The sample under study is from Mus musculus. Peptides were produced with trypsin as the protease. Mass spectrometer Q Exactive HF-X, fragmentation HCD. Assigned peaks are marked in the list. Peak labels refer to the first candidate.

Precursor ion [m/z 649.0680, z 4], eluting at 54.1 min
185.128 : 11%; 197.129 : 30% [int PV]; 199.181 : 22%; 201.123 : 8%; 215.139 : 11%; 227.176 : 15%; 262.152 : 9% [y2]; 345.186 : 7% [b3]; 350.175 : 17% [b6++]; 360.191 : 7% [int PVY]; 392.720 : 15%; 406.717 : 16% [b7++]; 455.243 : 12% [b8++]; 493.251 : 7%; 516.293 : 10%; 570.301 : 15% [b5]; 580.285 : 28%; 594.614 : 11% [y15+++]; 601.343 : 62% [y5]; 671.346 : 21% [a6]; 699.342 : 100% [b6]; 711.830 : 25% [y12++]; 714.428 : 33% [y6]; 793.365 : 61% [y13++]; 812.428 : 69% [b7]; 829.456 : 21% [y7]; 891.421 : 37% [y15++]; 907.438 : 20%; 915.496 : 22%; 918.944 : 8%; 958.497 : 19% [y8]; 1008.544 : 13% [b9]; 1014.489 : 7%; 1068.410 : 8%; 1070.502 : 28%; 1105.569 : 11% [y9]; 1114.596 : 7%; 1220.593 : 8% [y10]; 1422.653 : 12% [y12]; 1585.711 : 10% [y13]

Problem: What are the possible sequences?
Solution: TSRPQELPVYSDDFEDLPNKSR 99%